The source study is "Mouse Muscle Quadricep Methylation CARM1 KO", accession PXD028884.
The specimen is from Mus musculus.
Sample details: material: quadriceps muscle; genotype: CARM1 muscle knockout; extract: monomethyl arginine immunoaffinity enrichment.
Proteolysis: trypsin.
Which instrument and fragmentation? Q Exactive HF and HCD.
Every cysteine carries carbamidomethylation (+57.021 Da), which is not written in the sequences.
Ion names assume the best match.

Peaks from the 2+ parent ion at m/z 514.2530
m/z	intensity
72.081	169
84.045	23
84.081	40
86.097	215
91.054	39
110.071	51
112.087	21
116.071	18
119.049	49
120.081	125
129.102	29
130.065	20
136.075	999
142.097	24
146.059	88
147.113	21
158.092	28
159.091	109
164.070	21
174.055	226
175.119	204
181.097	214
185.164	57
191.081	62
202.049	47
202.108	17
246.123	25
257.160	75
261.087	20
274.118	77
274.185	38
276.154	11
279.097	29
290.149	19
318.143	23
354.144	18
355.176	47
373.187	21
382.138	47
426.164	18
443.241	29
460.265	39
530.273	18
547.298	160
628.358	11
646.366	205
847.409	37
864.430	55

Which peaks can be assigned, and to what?
175.119 y1, 290.149 y2, 646.366 y5, 864.430 y7, 382.138 b3, 158.092 y1-NH3, 628.358 y5-H2O, 847.409 y7-NH3, 354.144 a3, 86.097 imm. L/I, 112.087 imm. R-NH3, 136.075 imm. Y

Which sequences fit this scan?
1. YMSIRSDR 85%

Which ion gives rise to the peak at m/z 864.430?
The signal at m/z 864.430 is annotated y7: the last 7 residues (MSIRSDR), charge 1+.

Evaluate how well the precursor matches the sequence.
The expected m/z is 514.2531, making the error -0.2 ppm.